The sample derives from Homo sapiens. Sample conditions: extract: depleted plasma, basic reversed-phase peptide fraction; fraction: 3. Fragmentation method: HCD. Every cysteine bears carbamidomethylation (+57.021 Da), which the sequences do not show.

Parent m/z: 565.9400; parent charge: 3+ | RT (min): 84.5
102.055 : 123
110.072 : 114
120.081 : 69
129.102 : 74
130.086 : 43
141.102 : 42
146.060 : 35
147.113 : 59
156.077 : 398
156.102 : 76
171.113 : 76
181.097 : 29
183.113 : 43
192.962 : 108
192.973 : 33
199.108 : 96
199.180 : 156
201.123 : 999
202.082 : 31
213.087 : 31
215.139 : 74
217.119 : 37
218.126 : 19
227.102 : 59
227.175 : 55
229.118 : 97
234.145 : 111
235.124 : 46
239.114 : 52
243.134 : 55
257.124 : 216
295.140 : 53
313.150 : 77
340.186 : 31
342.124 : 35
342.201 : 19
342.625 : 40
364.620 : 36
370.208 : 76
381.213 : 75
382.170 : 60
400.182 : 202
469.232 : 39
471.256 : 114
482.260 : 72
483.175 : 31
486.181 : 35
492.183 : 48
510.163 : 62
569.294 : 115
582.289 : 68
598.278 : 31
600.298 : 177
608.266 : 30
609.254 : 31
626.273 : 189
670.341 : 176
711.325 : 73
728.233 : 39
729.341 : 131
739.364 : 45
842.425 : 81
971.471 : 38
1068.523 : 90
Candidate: DIPTNSPELEETLTH
Match probability: 99%
Precursor mass error: -1.0 ppm; Species: Homo sapiens
Assigned peaks: 201.123 = a(2), 156.077 = y(1), 257.124 = y(2), 400.182 = internal PTNS, 626.273 = internal PTNSPE, 600.298 = y(5), 729.341 = y(6), 102.055 = imm(E), 471.256 = y(4), 110.072 = imm(H), 229.118 = b(2), 199.108 = internal PT, 1068.523 = y(9), 842.425 = y(7), 313.150 = internal PTN, 171.113 = internal PT-CO, 370.208 = y(3), 215.139 = internal TL, 711.325 = y(6)-H2O, 582.289 = y(5)-H2O, 227.102 = internal PE, 243.134 = internal EL, 295.140 = internal PTN-H2O, 239.114 = y(2)-H2O, 469.232 = internal PELE, 971.471 = y(8), 340.186 = internal PEL, 202.082 = internal NS, 181.097 = internal PT-H2O